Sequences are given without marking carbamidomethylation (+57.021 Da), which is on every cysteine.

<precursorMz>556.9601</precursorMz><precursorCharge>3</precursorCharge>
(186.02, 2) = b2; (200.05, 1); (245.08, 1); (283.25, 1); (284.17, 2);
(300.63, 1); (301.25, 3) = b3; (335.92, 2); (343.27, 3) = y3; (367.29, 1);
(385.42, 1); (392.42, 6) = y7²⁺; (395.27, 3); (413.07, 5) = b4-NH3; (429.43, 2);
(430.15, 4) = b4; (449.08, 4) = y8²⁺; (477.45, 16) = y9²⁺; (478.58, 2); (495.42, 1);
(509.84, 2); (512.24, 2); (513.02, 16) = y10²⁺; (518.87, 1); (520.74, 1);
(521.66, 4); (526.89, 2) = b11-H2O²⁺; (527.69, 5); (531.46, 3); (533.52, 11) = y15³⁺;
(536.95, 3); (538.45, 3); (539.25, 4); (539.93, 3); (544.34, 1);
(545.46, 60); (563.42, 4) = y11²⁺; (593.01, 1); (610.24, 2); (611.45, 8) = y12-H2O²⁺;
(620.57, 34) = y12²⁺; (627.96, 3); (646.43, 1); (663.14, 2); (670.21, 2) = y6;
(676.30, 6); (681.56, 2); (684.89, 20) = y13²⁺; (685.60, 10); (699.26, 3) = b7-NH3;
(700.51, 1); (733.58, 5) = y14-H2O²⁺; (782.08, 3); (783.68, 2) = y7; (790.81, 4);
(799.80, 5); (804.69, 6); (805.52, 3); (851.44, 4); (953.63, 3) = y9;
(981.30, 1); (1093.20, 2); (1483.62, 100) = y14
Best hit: ANDENTAGIIAQKPAR
ID confidence: 99%
PTMs: none; Chemical formula: C69H117N23O25; Calculated monoisotopic mass: 1667.8591 Da; Precursor mass error: -0.4 ppm; Bonds covered: 11 of 15; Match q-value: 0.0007; Protein: Tubuliform egg casing silk strands structural domain-containing protein (NPIL_571941, A0A8X6MY14); Organism: Nephila pilipes; Residues whose order the peaks leave open: A11-K13, P14-R16

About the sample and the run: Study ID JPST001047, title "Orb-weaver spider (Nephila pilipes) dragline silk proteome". Organism: Nephila pilipes. Sample details: material: dragline silk. The protease here was trypsin. Acquisition was done on LTQ Orbitrap. Low-resolution MS/MS; allow 0.5 m/z on fragment masses.